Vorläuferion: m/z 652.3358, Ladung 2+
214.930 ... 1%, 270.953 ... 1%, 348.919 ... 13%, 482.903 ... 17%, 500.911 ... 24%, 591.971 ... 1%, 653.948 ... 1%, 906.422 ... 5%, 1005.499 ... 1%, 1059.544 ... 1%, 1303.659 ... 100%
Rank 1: VGAAVGTGKDTGDR
Probability correct: 60%
Observed mass: 1302.657 Da
Explained peaks: y9 at 906.422 | y10 at 1005.499 | precursor at 1303.659

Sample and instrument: Source species: Pseudomonas fluorescens. The proteins were cleaved with trypsin. Recorded on TripleTOF 6600.